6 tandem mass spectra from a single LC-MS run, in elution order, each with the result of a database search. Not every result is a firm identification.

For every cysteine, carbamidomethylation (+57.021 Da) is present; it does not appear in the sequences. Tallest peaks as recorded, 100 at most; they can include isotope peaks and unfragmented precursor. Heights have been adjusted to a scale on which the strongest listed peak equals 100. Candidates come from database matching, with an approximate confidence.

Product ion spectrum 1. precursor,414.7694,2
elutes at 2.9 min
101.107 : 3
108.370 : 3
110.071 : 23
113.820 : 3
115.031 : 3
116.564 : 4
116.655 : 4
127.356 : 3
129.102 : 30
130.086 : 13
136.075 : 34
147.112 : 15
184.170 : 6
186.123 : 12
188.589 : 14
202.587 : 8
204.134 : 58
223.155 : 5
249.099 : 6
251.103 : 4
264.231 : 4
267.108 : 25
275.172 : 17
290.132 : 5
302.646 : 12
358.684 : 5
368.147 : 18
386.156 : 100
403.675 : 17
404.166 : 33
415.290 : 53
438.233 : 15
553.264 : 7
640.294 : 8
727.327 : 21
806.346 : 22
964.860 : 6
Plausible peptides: unassigned

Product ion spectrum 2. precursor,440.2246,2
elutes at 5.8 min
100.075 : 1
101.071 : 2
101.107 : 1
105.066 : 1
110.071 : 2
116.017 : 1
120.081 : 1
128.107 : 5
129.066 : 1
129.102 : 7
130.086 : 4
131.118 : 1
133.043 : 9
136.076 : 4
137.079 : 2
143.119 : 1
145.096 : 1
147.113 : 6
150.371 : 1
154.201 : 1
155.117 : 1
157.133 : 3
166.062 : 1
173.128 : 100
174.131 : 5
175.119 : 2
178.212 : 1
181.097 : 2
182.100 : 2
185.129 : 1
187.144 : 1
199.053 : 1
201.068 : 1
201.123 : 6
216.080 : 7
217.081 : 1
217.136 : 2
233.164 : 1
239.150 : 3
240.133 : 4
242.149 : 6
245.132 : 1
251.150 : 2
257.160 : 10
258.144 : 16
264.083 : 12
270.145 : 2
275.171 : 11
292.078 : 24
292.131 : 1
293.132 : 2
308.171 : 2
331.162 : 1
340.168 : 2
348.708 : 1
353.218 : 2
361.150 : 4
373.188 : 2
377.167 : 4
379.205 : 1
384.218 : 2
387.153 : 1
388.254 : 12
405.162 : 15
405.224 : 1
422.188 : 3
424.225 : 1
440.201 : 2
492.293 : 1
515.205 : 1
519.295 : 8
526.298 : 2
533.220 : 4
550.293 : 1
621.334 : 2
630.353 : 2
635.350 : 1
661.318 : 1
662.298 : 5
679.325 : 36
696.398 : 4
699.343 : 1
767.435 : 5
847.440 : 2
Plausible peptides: {"SICMIQK": "moderate, 80%"}
What each peak is: Imm-Q 101.071; Imm-K 101.107; y1-18 129.102; y1-17 130.086; Imm-C(cam) 133.043; y1 147.113; a2 173.128; a2 M+1 174.131; b2 201.123; MI-28 internal 217.136; IQ internal 242.149; MI internal 245.132; y2-18 257.160; y2-17 258.144; CM-28 internal 264.083; y2 275.171; CM internal 292.078; y5^2 340.168; b3 361.150; MIQ internal 373.188; y3 388.254; ICM internal 405.162; y4 519.295; CMIQ internal 533.220; y5-17 662.298; y5 679.325

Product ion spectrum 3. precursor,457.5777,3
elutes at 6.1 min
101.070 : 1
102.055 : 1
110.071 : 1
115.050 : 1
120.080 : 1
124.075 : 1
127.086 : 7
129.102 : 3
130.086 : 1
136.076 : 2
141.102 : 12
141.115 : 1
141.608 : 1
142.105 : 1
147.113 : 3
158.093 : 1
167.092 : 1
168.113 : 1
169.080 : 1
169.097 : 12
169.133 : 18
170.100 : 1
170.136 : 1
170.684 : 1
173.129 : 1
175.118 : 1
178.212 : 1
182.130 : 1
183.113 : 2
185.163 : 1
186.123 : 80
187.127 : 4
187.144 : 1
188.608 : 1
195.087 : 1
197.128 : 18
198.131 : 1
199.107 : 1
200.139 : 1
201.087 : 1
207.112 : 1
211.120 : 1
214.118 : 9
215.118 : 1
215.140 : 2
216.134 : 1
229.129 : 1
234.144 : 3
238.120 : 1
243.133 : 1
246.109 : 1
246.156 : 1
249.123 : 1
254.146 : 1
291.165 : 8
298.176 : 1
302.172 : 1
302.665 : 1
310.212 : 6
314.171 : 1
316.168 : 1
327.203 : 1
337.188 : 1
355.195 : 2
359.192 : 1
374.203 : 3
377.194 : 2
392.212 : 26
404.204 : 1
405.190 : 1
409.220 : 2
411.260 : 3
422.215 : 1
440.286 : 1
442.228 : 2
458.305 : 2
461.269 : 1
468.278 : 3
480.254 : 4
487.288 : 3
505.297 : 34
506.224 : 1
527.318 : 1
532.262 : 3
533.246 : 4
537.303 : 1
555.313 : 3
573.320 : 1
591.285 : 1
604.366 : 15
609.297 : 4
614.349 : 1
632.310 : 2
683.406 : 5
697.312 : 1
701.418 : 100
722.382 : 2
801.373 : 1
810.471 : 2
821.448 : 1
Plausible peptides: {"QVGHQVLEAYAR": "high, 90%"}
Mods: none; Molecular formula: C60H95N19O18; Share of listed intensity explained: 8%
What each peak is: a1 101.070; Imm-E 102.055; Imm-H 110.071; Imm-Y 136.076; y1-17 158.093; y1 175.118; a2 200.139; y2-17 229.129; y2 246.156; b6-18^2 316.168; b4-18 404.204; b4-17 405.190; y3 409.220; b4 422.215; y4 480.254; b5-18 532.262; b5-17 533.246; y5-18 591.285; y5 609.297; b6-17 632.310; y6 722.382; y7 821.448

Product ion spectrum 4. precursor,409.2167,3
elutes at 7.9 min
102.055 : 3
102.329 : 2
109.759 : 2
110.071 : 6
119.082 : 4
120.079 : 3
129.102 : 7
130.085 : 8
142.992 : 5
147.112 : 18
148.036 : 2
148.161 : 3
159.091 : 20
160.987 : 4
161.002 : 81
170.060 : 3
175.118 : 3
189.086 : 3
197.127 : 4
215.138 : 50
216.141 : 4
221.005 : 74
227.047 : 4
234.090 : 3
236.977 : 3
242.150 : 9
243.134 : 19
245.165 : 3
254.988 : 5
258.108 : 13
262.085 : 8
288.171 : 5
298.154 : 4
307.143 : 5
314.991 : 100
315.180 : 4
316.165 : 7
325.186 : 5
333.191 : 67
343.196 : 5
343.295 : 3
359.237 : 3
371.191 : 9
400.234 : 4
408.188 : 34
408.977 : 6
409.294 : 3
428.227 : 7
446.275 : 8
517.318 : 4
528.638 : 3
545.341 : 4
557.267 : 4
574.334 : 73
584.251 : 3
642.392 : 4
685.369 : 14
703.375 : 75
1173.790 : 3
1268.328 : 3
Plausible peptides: no confident match

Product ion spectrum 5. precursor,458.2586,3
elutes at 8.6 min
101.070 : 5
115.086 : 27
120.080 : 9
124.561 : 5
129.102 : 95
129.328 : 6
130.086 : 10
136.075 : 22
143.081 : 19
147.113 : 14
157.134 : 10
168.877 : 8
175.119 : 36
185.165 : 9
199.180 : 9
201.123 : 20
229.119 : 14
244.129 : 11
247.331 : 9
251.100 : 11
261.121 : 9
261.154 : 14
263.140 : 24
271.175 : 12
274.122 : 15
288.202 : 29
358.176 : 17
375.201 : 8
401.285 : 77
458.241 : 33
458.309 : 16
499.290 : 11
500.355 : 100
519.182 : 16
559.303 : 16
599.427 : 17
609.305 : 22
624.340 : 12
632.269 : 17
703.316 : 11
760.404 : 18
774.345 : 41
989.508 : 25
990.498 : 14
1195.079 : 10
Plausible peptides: {"AAVKDCEVVLLR": "high, 95%"}
Mods: only the fixed ones; Molecular formula: C59H105N17O18S; Share of listed intensity explained: 43%
What each peak is: a2 115.086; b2 143.081; y1 175.119; EV-28 internal 201.123; EV internal 229.119; KD internal 244.129; y2-17 271.175; y2 288.202; y3 401.285; y4 500.355; y5 599.427; b7 774.345

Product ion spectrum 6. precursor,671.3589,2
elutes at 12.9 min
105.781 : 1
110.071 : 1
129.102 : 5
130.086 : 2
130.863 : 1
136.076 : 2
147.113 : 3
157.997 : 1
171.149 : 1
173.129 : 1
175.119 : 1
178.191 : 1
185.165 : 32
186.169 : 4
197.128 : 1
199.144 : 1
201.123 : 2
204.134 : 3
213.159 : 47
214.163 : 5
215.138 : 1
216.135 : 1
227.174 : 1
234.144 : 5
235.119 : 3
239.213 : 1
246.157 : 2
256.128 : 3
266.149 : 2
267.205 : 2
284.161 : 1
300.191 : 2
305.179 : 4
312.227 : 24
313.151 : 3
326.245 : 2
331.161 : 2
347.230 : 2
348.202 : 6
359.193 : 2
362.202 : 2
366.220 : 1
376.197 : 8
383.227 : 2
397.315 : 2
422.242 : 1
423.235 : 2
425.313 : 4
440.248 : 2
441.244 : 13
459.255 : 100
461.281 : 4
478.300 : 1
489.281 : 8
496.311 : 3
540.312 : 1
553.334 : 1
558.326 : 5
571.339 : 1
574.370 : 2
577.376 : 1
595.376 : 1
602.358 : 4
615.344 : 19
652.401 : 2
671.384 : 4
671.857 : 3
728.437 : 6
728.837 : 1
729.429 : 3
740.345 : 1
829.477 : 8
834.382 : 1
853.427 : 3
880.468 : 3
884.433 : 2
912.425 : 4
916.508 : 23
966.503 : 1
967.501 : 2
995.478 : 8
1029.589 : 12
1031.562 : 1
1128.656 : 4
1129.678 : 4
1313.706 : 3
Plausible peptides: unknown

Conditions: Protease used: trypsin. Instrument | Orbitrap Fusion Lumos.